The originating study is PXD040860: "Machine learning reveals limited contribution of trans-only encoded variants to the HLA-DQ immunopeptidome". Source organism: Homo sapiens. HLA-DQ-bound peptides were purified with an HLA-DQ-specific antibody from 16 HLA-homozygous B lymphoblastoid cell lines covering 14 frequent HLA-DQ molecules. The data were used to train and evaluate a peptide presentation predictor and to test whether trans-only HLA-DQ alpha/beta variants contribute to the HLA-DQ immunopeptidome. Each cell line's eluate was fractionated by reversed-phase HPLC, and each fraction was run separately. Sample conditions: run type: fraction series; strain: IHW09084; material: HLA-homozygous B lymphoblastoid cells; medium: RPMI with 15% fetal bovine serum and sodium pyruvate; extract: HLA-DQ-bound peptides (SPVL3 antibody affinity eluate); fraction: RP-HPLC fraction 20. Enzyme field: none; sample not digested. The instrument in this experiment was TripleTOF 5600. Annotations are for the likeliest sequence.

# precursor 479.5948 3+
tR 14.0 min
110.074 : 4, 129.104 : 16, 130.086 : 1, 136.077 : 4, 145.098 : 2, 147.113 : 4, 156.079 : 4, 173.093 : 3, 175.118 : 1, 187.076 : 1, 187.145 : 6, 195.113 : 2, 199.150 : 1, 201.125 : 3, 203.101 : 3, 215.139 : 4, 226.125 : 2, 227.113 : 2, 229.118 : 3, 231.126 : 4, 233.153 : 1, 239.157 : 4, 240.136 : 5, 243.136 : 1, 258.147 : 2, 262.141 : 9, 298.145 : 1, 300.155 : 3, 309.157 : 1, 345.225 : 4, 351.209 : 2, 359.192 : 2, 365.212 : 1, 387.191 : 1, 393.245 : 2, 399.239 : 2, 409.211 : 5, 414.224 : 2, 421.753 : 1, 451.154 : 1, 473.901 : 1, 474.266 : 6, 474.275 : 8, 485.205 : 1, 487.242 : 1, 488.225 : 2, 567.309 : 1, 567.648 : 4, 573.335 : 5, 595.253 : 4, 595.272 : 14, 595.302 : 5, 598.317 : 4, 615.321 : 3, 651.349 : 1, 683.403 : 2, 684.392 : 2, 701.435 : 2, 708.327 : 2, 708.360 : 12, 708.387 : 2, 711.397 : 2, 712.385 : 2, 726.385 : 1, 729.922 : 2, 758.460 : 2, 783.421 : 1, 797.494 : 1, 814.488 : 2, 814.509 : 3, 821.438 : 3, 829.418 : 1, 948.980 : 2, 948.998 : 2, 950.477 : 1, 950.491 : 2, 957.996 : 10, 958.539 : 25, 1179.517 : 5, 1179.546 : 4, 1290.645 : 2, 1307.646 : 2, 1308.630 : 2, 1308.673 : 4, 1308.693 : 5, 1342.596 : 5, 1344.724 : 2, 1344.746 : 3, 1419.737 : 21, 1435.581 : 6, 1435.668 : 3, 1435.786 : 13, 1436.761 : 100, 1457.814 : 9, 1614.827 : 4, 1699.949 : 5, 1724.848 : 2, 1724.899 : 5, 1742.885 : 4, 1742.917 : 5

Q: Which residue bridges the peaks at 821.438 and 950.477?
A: The gap is 129.039, which matches glutamate (E), residue mass 129.043.

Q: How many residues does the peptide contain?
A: It has 12 residues.

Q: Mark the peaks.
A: 129.104 y1-H2O; 130.086 y1-NH3; 147.113 y1; 262.141 y2; 298.145 y5²⁺; 300.155 b5-NH3²⁺; 359.192 b3; 365.212 b6²⁺; 409.211 y3; 421.753 b7²⁺; 595.272 y5; 595.302 y10-H2O²⁺; 598.317 b5-H2O; 708.360 y6; 711.397 b6-H2O; 712.385 b6-NH3; 821.438 y7; 950.477 y8; 1290.645 b11; 1308.673 y11; 1436.761 precursor

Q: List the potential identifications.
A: KTEKEILDAFDK
Posterior probability: 98%

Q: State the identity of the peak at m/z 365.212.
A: Identity of m/z 365.212: b6²⁺ - the first 6 residues (KTEKEI), charge 2+.